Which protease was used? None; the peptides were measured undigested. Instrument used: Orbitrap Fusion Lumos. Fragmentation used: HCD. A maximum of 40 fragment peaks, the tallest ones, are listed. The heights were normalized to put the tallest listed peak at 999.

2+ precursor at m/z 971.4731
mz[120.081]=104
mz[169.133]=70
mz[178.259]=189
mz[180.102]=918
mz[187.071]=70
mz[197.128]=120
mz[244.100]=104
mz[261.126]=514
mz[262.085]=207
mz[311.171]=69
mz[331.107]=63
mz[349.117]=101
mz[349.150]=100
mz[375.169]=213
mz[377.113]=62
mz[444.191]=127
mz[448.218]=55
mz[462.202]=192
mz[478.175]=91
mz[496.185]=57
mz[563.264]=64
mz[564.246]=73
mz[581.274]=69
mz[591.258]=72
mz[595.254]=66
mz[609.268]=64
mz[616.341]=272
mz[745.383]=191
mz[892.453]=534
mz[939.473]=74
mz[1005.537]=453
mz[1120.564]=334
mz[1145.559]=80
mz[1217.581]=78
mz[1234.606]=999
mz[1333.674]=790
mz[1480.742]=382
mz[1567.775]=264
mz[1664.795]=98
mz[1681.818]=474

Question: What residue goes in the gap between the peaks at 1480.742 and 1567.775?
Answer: The separation is 87.033, consistent with serine (S) at residue mass 87.032.

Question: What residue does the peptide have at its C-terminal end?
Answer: Residue: alanine (A).

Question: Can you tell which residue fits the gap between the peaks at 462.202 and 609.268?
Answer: Difference 147.066, in line with phenylalanine (F) (residue mass 147.068).

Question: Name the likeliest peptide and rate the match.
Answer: IM(+15.99)NSFVNDIFERIAGEA [firm, 99%]

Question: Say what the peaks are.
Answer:
immonium F: 120.081
int GE: 187.071
b2-CH4SO: 197.128
b2: 261.126
int M(+15.99)N: 262.085
b3-CH4SO: 311.171
int M(+15.99)NS-H2O: 331.107
int M(+15.99)NS: 349.117
int NSF: 349.150
b3: 375.169
b4-H2O: 444.191
int NSFV: 448.218
b4: 462.202
int M(+15.99)NSF: 496.185
a5: 581.274
b5-H2O: 591.258
b5: 609.268
y6: 616.341
y7: 745.383
y8: 892.453
prec-CH4SO++: 939.473
y9: 1005.537
y10: 1120.564
y11-NH3: 1217.581
y11: 1234.606
y12: 1333.674
y13: 1480.742
y14: 1567.775
y15-NH3: 1664.795
y15: 1681.818

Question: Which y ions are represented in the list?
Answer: y6, y7, y8, y9, y10, y11, y12, y13, y14 and y15.

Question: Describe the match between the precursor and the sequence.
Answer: The theoretical m/z is 971.4724, which gives an error of +0.7 ppm.

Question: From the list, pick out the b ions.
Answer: b2, b3, b4 and b5.

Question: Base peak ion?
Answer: m/z 1234.606 is due to y11, that is, the last 11 residues (NDIFERIAGEA), charge 1+.